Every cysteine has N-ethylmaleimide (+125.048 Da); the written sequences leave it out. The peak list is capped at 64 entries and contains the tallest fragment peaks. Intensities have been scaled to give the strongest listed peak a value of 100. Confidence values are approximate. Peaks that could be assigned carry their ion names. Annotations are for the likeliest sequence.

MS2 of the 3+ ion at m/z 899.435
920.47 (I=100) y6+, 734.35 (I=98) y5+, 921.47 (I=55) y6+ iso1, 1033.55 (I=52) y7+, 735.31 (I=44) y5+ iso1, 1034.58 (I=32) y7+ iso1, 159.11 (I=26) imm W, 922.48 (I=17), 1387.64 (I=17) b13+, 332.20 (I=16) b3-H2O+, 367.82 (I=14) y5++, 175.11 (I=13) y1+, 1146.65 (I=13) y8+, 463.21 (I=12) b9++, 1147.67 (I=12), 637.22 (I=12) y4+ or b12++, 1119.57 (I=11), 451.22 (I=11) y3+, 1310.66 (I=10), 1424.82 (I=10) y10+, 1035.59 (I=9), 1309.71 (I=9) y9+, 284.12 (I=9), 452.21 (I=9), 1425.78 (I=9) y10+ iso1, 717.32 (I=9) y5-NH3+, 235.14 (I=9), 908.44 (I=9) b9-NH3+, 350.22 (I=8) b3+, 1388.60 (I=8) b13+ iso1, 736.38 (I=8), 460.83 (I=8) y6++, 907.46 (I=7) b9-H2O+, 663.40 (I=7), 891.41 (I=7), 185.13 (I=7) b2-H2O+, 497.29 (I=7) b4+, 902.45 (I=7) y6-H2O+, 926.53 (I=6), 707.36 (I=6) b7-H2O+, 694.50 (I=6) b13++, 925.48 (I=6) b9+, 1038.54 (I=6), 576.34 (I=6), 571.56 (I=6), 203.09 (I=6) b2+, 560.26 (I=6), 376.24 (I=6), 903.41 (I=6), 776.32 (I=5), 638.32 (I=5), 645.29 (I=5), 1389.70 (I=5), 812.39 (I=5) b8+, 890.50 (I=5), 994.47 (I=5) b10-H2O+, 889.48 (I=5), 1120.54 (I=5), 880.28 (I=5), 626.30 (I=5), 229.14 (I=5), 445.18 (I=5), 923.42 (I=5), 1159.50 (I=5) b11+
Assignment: TTFFGGNSISM[+15.9949]IDYLIWPWFER
Match probability: 99%
Mods: oxidation on M11
Chemical formula: C129H178N28O34S
Calculated monoisotopic mass: 2695.2781 Da
Bonds covered: 14 of 21
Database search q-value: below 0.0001
Protein match: Glutathione S-transferase omega-1 (GSTO1, P78417)
Residues: 162-183
Protein's organism: Homo sapiens
Measured neutral mass: 2695.283 Da

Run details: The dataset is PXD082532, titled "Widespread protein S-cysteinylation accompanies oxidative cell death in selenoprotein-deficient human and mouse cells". The study covers Homo sapiens and Mus musculus. The sample: extract: in-gel tryptic digest. Digestion was done with trypsin. Recorded with HCD fragmentation (instrument: Orbitrap Fusion Lumos). Fragments were measured at unit resolution, so match them within 0.5 m/z.